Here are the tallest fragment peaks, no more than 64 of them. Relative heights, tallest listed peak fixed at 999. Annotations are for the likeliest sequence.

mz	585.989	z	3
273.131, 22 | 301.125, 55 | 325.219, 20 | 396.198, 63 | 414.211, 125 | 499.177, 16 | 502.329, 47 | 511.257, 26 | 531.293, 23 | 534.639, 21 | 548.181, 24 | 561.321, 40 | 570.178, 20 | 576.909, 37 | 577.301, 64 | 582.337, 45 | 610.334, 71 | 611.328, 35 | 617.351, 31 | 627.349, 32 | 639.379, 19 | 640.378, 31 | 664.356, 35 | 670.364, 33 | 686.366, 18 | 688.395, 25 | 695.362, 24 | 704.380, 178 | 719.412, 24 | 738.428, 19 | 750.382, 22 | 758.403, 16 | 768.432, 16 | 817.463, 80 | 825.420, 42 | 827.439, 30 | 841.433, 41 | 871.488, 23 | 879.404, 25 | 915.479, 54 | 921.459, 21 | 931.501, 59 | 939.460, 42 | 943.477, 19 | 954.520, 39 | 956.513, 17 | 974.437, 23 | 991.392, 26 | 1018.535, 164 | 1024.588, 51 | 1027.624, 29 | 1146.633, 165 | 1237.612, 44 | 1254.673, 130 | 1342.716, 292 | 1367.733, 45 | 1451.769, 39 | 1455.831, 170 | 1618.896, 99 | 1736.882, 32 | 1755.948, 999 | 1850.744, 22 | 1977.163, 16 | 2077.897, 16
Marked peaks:
273.131 a2
301.125 b2
325.219 int. PVK
396.198 b3-18
414.211 b3
502.329 y4
511.257 b4
582.337 a5
610.334 b5
611.328 b5 isotope
617.351 y5
639.379 int. PVKSNL
686.366 y6-18
704.380 y6
719.412 y13-18^2+
738.428 b6
817.463 y7
931.501 y8
1018.535 y9
1146.633 y10
1237.612 b11-17
1367.733 b12
1455.831 y13
1618.896 y14
1755.948 p
Possible peptides: {"HYIPVKSNLSDLLEK": "99%"}
Modifications: none; Molecular formula: C80H130N20O24; Bond coverage: 12 of 14; Species: Homo sapiens

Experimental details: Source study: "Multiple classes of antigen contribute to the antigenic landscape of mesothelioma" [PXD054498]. Sample origin: Homo sapiens. Sample conditions: material: pleural effusion cells; clinical group: epithelioid malignant pleural mesothelioma; extract: HLA class I peptides (W6/32 immunoprecipitation). Digestion protocol: none (no protease). Note that the instrument was Bruker Daltonics timsTOF series.